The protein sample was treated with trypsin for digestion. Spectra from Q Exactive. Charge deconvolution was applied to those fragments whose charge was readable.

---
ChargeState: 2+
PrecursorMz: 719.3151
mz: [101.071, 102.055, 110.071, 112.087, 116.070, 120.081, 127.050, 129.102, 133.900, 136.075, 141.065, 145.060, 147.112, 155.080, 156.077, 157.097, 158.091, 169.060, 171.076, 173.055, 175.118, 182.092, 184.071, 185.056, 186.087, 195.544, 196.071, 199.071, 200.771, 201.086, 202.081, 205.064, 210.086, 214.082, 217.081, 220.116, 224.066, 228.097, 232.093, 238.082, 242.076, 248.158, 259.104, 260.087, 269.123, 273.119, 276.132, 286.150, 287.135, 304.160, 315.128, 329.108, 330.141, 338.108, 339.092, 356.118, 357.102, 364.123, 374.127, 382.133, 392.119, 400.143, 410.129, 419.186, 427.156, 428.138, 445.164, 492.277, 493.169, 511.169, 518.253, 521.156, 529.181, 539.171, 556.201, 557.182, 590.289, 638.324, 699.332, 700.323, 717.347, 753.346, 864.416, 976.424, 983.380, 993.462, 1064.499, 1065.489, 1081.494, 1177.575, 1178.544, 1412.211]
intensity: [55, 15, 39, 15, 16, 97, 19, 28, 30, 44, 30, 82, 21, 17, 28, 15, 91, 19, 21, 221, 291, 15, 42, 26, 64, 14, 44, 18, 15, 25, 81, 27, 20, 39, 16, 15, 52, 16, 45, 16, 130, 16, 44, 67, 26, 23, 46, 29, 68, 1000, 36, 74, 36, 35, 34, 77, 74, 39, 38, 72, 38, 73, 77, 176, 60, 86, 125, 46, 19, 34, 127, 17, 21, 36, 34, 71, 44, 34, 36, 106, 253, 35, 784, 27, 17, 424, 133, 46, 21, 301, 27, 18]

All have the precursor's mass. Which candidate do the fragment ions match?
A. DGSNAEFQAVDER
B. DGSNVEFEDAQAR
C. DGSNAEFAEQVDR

A
In terms of matched b and y ions, the counts are 13 for A, 6 for B and 10 for C.

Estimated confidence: 99%
Labelled peaks: 175.118 y1; 304.160 y2; 419.186 y3; 518.253 y4; 717.347 y6; 864.416 y7; 993.462 y8; 1064.499 y9; 1178.544 y10; 173.055 b2; 260.087 b3; 374.127 b4; 445.164 b5; 158.091 y1-NH3; 286.150 y2-H2O; 287.135 y2-NH3; 699.332 y6-H2O; 700.323 y6-NH3; 976.424 y8-NH3; 242.076 b3-H2O; 356.118 b4-H2O; 357.102 b4-NH3; 427.156 b5-H2O; 428.138 b5-NH3; 556.201 b6-H2O; 557.182 b6-NH3; 145.060 a2; 232.093 a3; 184.071 internal SN-H2O; 186.087 internal NA; 201.086 internal AE; 202.081 internal SN; 259.104 internal GSN; 273.119 internal SNA; 276.132 internal FQ; 315.128 internal NAE; 330.141 internal GSNA; 101.071 imm. Q; 102.055 imm. E; 112.087 imm. R-NH3; 120.081 imm. F